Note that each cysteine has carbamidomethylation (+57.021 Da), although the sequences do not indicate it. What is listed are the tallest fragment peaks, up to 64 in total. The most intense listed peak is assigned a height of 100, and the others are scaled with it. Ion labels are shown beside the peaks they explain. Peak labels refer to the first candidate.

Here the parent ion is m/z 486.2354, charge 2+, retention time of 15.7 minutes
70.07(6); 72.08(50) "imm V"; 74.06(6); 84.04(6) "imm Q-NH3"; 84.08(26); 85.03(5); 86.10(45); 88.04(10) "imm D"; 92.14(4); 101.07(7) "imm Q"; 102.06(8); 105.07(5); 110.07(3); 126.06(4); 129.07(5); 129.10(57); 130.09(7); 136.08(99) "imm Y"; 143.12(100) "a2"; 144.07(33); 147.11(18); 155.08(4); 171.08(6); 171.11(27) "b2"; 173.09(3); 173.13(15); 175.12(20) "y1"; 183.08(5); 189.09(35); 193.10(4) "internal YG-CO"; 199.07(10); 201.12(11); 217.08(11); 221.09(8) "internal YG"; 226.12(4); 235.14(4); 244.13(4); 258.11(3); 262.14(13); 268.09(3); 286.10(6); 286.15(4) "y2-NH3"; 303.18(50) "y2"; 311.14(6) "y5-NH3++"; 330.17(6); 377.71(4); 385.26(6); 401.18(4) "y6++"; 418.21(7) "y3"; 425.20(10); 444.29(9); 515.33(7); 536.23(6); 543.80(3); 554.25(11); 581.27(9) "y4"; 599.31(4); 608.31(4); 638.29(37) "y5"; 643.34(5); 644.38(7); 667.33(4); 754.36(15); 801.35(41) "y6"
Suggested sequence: AVYGYDQR
Confidence: very high, 99%
Runners-up: none
Modifications: none | Intensity explained: 51% | Bonds covered: 6 of 7 | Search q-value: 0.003 | Measured neutral mass: 970.456 Da | Residues the ladder does not order: A1-V2

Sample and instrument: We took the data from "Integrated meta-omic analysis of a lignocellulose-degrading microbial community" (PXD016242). Sample details: organism: SEM1b microbial consortium (Ruminiclostridium thermocellum, Coprothermobacter proteolyticus, Methanothermobacter thermautotrophicus and others); material: cells from culture; medium: spruce cellulose medium; time: 23 h. Proteins were subjected to digestion with trypsin. Run on Q Exactive, fragmented with HCD.